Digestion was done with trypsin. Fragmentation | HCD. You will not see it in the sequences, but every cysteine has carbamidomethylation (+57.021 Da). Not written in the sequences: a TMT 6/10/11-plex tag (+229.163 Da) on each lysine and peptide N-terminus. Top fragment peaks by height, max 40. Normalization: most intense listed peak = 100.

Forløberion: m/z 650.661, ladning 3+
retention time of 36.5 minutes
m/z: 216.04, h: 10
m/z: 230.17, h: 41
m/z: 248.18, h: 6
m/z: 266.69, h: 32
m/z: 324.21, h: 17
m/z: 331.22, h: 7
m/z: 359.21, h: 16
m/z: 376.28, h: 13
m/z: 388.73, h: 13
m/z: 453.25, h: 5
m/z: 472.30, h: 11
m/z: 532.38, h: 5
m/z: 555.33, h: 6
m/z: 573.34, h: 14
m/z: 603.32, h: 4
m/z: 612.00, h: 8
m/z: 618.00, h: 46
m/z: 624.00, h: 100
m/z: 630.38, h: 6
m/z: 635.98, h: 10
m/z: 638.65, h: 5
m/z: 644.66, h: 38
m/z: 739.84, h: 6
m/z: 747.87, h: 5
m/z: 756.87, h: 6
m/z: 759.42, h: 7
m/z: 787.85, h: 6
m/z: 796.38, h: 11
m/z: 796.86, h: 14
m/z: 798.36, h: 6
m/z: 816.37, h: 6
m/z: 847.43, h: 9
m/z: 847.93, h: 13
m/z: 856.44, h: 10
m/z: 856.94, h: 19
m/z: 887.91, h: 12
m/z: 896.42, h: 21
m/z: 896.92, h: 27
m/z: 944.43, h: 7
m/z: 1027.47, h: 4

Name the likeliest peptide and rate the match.
ELTY(ph)QTEEDRK, probability 99%

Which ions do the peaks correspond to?
- immonium Y(ph), 216.04
- cleaved tag, 230.17
- y2^2, 266.69
- y3^2, 324.21
- a1, 331.22
- b1, 359.21
- y1, 376.28
- y4^2, 388.73
- y5^2, 453.25
- b2, 472.30
- y2, 532.38
- b3-H2O, 555.33
- b3, 573.34
- parent-H3PO4^3, 618.00
- y3-NH3, 630.38
- parent-H2O^3, 644.66
- y9^2, 739.84
- y4-NH3, 759.42
- b10^2, 787.85
- y10^2, 796.38
- b4-H2O, 798.36
- b4, 816.37
- b5, 944.43
- b6-H2O, 1027.47

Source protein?
Myosin-2 (MYH2, Q9UKX2), residues 1855 to 1865; the same sequence is also encoded elsewhere (other genes: 4).

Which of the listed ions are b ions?
b1, b2, b3, b4, b5 and b10.